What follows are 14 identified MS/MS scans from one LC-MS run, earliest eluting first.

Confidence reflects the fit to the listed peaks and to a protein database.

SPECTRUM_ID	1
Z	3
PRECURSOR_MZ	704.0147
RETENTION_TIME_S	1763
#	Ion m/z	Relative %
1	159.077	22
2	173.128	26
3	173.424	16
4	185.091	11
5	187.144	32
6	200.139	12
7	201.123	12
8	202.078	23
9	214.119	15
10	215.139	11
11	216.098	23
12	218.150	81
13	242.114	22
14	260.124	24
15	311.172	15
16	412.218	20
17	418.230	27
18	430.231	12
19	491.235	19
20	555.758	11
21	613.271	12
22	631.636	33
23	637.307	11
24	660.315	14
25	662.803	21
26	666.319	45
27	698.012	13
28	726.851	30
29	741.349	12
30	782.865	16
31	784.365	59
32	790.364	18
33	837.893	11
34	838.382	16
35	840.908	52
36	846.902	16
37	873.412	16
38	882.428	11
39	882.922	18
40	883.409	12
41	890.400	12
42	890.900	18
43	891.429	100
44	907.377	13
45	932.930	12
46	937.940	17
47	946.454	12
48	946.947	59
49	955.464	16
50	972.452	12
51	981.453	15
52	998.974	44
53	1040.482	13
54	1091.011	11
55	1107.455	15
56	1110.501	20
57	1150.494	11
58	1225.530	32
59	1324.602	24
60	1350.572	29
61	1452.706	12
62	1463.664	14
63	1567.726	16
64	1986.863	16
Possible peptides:
  LSQTIDKVDEERYDAEAK - 0.99
Monoisotopic mass: 2109.0226 Da; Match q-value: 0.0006; Protein: Fast myotomal muscle troponin-I (LOC100136569, O13093); Order not shown by the fragments: E11-D14, A17-K18
Peak identities: {"173.128": "a2", "187.144": "internal TI-CO", "200.139": "y2-H2O", "201.123": "b2", "215.139": "internal TI", "216.098": "internal SQ", "218.150": "y2", "311.172": "b3-H2O", "412.218": "b4-H2O", "418.230": "y4", "430.231": "b4", "491.235": "y8 2+", "555.758": "y9 2+", "613.271": "y10 2+", "637.307": "y16 3+", "662.803": "y11 2+", "666.319": "y17 3+", "698.012": "prec-H2O 3+", "726.851": "y12 2+", "784.365": "y13 2+", "837.893": "b14-H2O 2+", "840.908": "y14 2+", "846.902": "b14 2+", "873.412": "b15-H2O 2+", "882.428": "b15 2+", "882.922": "y15-NH3 2+", "891.429": "y15 2+", "937.940": "b16-H2O 2+", "946.454": "y16-H2O 2+", "946.947": "b16 2+", "955.464": "y16 2+", "981.453": "y8", "998.974": "y17 2+", "1110.501": "y9", "1225.530": "y10", "1324.602": "y11", "1452.706": "y12", "1567.726": "y13"}

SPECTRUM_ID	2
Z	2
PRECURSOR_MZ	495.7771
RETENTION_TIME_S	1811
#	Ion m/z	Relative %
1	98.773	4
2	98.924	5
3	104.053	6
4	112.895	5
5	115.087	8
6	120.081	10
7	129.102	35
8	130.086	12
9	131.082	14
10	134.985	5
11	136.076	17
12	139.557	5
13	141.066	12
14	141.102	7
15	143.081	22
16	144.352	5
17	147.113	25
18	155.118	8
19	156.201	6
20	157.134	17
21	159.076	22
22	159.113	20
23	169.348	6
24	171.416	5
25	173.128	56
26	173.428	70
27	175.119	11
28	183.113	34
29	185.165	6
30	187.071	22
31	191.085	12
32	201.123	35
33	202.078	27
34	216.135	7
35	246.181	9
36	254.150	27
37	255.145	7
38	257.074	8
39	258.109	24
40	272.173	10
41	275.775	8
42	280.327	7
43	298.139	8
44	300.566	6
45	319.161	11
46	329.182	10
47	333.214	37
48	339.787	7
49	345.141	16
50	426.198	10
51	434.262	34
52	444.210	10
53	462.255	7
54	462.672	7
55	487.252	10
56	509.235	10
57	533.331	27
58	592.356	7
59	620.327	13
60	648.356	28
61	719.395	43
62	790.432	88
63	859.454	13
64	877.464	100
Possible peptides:
  ISAADVTSVK - 0.99
Monoisotopic mass: 989.5393 Da; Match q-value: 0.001; Order not shown by the fragments: none
Peak identities: {"115.087": "internal AA-CO", "129.102": "y1-H2O", "130.086": "y1-NH3", "131.082": "internal SA-CO", "141.066": "internal SA-H2O", "143.081": "internal AA", "147.113": "y1", "159.076": "internal SA", "173.128": "a2", "183.113": "b2-H2O", "187.071": "internal AD", "201.123": "b2", "246.181": "y2", "254.150": "b3-H2O", "258.109": "internal AAD", "333.214": "y3", "345.141": "internal SAAD", "434.262": "y4", "533.331": "y5", "648.356": "y6", "719.395": "y7", "790.432": "y8", "859.454": "y9-H2O", "877.464": "y9"}

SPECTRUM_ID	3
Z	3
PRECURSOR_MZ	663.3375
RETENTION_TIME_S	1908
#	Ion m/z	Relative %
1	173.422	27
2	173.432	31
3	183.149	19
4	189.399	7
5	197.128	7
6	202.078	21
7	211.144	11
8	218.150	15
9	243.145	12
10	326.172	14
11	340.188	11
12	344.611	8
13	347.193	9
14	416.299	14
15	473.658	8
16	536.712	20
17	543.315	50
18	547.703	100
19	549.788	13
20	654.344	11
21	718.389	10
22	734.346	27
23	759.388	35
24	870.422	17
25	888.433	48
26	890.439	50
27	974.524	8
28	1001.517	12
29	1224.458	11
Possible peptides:
  GVNKYGVGDPLESEPVEAK - 0.90
Monoisotopic mass: 1986.9898 Da; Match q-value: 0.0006; Order not shown by the fragments: G1-V7, G8-D9, S13-E14, P15-V16, A18-K19
Peak identities: {"183.149": "internal PL-CO", "197.128": "internal PV", "211.144": "internal PL", "218.150": "y2", "243.145": "a3", "326.172": "internal DPL", "340.188": "internal PLE", "347.193": "y3", "543.315": "y5", "549.788": "y10 2+", "654.344": "y6-H2O", "718.389": "b7", "759.388": "y7", "870.422": "y8-H2O", "888.433": "y8", "890.439": "b9", "1001.517": "y9"}

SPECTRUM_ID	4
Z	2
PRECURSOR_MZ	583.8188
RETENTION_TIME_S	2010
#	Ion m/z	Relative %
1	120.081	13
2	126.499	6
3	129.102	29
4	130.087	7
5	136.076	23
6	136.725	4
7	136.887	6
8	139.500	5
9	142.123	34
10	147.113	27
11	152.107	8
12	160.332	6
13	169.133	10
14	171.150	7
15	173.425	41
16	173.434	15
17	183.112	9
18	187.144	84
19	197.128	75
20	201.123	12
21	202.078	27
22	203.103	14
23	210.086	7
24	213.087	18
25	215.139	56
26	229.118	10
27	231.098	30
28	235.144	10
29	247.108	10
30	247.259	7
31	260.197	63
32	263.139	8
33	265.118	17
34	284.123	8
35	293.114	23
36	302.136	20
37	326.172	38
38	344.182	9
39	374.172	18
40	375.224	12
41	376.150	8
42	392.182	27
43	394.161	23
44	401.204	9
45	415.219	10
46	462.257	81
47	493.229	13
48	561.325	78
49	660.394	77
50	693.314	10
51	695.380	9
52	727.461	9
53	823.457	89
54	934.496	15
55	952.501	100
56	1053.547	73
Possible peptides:
  ITEYVVSDLK - 0.99
Monoisotopic mass: 1165.6231 Da; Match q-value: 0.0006; Order not shown by the fragments: none
Peak identities: {"129.102": "y1-H2O", "130.087": "y1-NH3", "136.076": "immonium Y", "147.113": "y1", "187.144": "a2", "197.128": "b2-H2O", "201.123": "internal DL-CO", "203.103": "internal TE-CO", "213.087": "internal TE-H2O", "215.139": "b2", "229.118": "internal DL", "231.098": "internal TE", "235.144": "internal YV-CO", "260.197": "y2", "263.139": "internal YV", "265.118": "internal EY-CO", "284.123": "internal VSD-H2O", "293.114": "internal EY", "302.136": "internal VSD", "326.172": "b3-H2O", "344.182": "b3", "374.172": "internal EYV-H2O", "375.224": "y3", "376.150": "internal TEY-H2O", "392.182": "internal EYV", "394.161": "internal TEY", "401.204": "internal VVSD", "415.219": "internal VSDL", "462.257": "y4", "493.229": "internal TEYV", "561.325": "y5", "660.394": "y6", "823.457": "y7", "934.496": "y8-H2O", "952.501": "y8", "1053.547": "y9"}

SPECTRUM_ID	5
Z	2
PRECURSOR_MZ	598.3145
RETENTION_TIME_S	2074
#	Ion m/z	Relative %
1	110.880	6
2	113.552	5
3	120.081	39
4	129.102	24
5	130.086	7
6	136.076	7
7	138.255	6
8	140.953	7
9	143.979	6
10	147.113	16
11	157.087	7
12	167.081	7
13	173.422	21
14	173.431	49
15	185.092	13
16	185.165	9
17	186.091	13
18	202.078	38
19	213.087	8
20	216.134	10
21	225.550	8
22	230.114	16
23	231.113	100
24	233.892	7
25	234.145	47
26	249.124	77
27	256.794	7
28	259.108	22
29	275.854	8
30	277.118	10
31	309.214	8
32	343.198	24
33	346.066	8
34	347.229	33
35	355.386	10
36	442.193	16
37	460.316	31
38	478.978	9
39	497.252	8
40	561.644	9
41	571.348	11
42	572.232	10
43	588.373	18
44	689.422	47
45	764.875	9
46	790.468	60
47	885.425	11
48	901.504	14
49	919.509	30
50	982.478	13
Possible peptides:
  EFETTQLLSK - 0.99
Monoisotopic mass: 1194.6132 Da; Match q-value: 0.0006; Order not shown by the fragments: E1-F2
Peak identities: {"120.081": "immonium F", "129.102": "y1-H2O", "130.086": "y1-NH3", "147.113": "y1", "216.134": "y2-H2O", "230.114": "internal TQ", "234.145": "y2", "249.124": "a2", "259.108": "b2-H2O", "277.118": "b2", "343.198": "internal TQL", "347.229": "y3", "460.316": "y4", "571.348": "y5-NH3", "588.373": "y5", "689.422": "y6", "790.468": "y7", "901.504": "y8-H2O", "919.509": "y8"}

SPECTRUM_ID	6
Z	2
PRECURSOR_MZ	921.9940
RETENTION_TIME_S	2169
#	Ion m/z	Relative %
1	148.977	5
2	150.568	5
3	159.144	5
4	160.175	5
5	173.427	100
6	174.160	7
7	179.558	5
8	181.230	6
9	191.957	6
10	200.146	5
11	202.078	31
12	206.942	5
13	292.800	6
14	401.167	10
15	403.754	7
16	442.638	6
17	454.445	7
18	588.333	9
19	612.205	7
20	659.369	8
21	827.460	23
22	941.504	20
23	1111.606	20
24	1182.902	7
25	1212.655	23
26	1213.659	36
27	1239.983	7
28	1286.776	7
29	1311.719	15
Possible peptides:
  LSTTEVTGLNPAAQEALK - 0.90
Monoisotopic mass: 1841.9735 Da; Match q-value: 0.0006; Protein: Titin isoform X1 (ttn.2, A0A1S3PNJ9); Order not shown by the fragments: L1-E5, G8-L9, P11-A12, Q14-K18
Peak identities: {"588.333": "y5", "659.369": "y6", "827.460": "y8", "941.504": "y9", "1111.606": "y11", "1212.655": "y12", "1311.719": "y13"}

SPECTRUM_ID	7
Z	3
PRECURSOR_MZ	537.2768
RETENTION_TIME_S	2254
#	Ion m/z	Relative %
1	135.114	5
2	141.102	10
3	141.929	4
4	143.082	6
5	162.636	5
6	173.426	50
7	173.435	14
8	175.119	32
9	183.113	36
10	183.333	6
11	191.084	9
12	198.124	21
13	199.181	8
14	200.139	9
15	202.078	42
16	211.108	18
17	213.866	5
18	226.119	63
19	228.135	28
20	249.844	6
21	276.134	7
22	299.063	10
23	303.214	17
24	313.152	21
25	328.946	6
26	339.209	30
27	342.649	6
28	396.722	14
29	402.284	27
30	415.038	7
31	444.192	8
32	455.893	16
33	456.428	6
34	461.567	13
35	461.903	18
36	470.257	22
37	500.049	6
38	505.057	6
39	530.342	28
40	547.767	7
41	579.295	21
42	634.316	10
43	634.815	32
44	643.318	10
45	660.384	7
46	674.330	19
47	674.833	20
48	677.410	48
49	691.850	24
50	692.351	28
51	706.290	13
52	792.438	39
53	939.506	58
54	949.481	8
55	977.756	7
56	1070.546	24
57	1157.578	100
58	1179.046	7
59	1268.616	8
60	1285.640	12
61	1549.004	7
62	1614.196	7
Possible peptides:
  INPQSMFDFQVKR - 0.99
Monoisotopic mass: 1608.8082 Da; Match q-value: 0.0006; Protein: Alpha-1,4 glucan phosphorylase (pygma, A0A1S3L2W8); Order not shown by the fragments: I1-N2
Peak identities: {"175.119": "y1", "198.124": "internal PQ-CO", "200.139": "a2", "211.108": "b2-NH3", "226.119": "internal PQ", "228.135": "b2", "276.134": "internal FQ", "303.214": "y2", "313.152": "internal PQS", "339.209": "y5 2+", "396.722": "y6 2+", "402.284": "y3", "444.192": "internal PQSM", "461.567": "y11 3+", "461.903": "y11 3+ M+1", "470.257": "y7 2+", "530.342": "y4", "579.295": "y9 2+", "634.316": "y10-H2O 2+", "634.815": "y10-NH3 2+", "643.318": "y10 2+", "660.384": "y5-NH3", "677.410": "y5", "691.850": "y11 2+", "692.351": "y11 2+ M+1", "706.290": "internal PQSMFD", "792.438": "y6", "939.506": "y7", "1070.546": "y8", "1157.578": "y9", "1268.616": "y10-NH3", "1285.640": "y10"}

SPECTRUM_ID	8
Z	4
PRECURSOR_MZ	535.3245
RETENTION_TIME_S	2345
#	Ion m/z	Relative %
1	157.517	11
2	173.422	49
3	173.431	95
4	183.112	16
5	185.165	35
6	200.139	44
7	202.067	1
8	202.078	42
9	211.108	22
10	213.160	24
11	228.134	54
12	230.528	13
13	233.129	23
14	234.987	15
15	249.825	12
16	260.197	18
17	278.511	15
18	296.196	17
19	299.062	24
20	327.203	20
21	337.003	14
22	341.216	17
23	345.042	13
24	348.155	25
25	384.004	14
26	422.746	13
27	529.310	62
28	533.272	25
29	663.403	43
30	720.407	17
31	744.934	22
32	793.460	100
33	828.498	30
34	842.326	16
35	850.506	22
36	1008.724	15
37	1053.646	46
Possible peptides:
  INIVIPYSGKPKPVVSWLK - 0.90
Monoisotopic mass: 2137.2663 Da; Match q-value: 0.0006; Protein: Myosin binding protein H-like isoform X1 (LOC100194559, A0ABM3DQ81); Order not shown by the fragments: I1-N2, V4-I5, S8-K10, P11-K12, P13-W17, L18-K19
Peak identities: {"185.165": "internal IV-CO", "200.139": "a2", "211.108": "b2-NH3", "213.160": "internal IV", "228.134": "b2", "260.197": "y2", "296.196": "internal PVV", "327.203": "internal NIV", "341.216": "b3", "348.155": "internal PYS", "529.310": "y14 3+", "533.272": "internal PYSGK", "663.403": "y12 2+", "744.934": "y13 2+", "793.460": "y14 2+", "828.498": "y7", "1053.646": "y9"}

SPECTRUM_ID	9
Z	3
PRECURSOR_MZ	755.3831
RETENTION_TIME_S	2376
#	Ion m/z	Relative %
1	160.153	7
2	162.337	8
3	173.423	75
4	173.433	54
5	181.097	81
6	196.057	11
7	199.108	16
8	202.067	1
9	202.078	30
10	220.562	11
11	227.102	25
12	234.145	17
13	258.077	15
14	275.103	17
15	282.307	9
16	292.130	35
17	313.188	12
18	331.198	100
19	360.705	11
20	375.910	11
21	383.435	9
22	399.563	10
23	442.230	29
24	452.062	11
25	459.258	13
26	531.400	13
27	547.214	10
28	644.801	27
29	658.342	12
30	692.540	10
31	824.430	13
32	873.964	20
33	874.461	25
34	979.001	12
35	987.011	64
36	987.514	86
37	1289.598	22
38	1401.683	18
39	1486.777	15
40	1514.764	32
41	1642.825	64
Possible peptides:
  YQPEVQWYRDDVLLQPSK - 0.90
Monoisotopic mass: 2263.1273 Da; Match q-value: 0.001; Order not shown by the fragments: Y1-Q2, P3-E4, Q6-L14, S17-K18
Peak identities: {"234.145": "y2", "275.103": "b2-NH3", "292.130": "b2", "313.188": "y3-H2O", "331.198": "y3", "442.230": "y4-NH3", "459.258": "y4", "658.342": "y16 3+", "824.430": "y13 2+", "873.964": "y14 2+", "874.461": "y14 2+ M+1", "987.011": "y16 2+", "987.514": "y16 2+ M+1"}

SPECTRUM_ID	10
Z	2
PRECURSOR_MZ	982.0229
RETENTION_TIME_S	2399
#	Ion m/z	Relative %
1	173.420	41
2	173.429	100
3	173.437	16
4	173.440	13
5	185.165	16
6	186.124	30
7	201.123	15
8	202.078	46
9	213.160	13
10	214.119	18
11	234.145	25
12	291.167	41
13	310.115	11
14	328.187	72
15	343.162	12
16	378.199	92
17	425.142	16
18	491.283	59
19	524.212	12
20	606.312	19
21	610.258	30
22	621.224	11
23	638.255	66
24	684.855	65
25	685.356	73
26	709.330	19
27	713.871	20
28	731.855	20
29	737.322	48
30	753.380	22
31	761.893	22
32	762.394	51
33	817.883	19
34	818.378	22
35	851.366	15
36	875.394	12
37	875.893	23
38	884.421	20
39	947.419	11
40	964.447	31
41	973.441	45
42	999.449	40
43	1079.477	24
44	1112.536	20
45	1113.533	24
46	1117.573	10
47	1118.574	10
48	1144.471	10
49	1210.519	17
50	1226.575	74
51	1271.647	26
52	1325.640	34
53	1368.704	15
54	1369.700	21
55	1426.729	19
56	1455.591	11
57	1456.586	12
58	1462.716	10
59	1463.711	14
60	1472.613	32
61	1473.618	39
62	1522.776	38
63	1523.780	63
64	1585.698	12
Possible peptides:
  VLDIPGPPGPIEASSVSAEK - 0.90
Monoisotopic mass: 1962.0310 Da; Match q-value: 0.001; Protein: Titin isoform X1 (ttn.2, A0A1S3PNJ9); Order not shown by the fragments: V1-L2, P5-G6, P8-G9, P10-K20
Peak identities: {"185.165": "a2", "213.160": "b2", "328.187": "b3", "684.855": "y14 2+", "685.356": "y14 2+ M+1", "753.380": "y16-NH3 2+", "761.893": "y16 2+", "1117.573": "y11", "1118.574": "y11 M+1", "1271.647": "y13", "1368.704": "y14", "1369.700": "y14 M+1", "1522.776": "y16", "1523.780": "y16 M+1"}

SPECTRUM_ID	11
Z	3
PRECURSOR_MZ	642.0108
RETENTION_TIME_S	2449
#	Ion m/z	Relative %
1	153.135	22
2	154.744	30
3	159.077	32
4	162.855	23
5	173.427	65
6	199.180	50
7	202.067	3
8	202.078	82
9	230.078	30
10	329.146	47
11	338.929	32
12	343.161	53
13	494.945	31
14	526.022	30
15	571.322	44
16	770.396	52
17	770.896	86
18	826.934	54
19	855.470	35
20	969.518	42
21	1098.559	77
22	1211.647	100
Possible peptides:
  SAIINDVIENKEYIFR - 0.90
Monoisotopic mass: 1923.0102 Da; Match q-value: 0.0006; Order not shown by the fragments: S1-A2, N5-V7, K11-R16
Peak identities: {"159.077": "b2", "329.146": "internal NDV", "343.161": "internal IND", "770.396": "y12 2+", "770.896": "y12 2+ M+1", "826.934": "y13 2+", "855.470": "y6", "969.518": "y7", "1098.559": "y8", "1211.647": "y9"}

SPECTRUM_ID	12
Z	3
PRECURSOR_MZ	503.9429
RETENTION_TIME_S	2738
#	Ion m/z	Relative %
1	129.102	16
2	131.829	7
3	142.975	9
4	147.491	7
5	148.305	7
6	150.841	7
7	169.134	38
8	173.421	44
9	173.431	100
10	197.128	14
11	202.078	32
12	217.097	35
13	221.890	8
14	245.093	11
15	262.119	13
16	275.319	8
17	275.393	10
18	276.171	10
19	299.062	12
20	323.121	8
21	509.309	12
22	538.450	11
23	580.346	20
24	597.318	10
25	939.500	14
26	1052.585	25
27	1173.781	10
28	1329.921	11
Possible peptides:
  FNPVLDMLASFKK - 0.90
Monoisotopic mass: 1508.8061 Da; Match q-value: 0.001; Order not shown by the fragments: F1-N2, P3-V4, D6-L8, S10-K13
Peak identities: {"129.102": "y1-H2O", "245.093": "b2-NH3", "262.119": "b2", "509.309": "y4", "580.346": "y5", "939.500": "y8", "1052.585": "y9"}

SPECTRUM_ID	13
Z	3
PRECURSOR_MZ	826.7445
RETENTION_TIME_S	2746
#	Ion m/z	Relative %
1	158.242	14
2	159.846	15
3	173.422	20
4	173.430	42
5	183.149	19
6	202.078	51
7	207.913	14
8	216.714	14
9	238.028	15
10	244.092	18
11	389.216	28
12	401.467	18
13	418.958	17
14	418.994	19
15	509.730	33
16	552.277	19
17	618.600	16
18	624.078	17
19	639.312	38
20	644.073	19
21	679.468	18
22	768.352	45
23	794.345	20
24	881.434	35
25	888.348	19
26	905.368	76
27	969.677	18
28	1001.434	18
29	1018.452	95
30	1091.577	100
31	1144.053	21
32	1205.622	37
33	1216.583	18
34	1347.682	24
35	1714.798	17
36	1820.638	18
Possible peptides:
  M[+15.9949]QGSLEDQIIAANPLLESYGNAK - 0.90
Monoisotopic mass: 2477.2108 Da; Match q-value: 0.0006; Order not shown by the fragments: M1-Q8, P14-L15, G20-K23
Peak identities: {"244.092": "internal DQ", "389.216": "y4", "552.277": "y5", "639.312": "y6", "768.352": "y7", "881.434": "y8", "888.348": "b8-NH3", "905.368": "b8", "1001.434": "b9-NH3", "1018.452": "b9", "1091.577": "y10", "1205.622": "y11", "1347.682": "y13"}

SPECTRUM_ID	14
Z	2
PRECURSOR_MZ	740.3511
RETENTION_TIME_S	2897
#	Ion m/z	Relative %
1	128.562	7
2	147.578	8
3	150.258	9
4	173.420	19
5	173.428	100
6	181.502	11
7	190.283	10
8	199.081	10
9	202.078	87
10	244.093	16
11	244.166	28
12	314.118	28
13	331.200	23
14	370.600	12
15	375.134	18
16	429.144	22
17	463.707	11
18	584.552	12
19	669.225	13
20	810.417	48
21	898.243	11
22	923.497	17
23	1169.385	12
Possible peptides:
  [-17.0265]-QAMDQIAGGFFSPK - 0.90
Monoisotopic mass: 1478.6864 Da; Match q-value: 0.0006; Protein: Alpha-1,4 glucan phosphorylase (pygma, A0A1S3L2W8); Order not shown by the fragments: Q1-M3, A7-F11, P13-K14
Peak identities: {"244.166": "y2", "314.118": "b3", "331.200": "y3", "375.134": "internal MDQ", "429.144": "b4", "810.417": "y8", "923.497": "y9"}

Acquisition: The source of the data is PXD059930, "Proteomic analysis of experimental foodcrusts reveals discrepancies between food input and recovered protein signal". Salmon, beef fat and beetroot were mixed in 20% steps (21 mixtures), cooked repeatedly in ceramic vessels and the charred foodcrust was sampled after the 1st, 5th and 9th cooking and after 52 days of burial. Proteomics tested how well the recovered proteins reflect the food input. This deposit holds a few food reference runs and a foodcrust run. Digestion protease: trypsin. Instrument used: Orbitrap Fusion. Fragmentation used: HCD.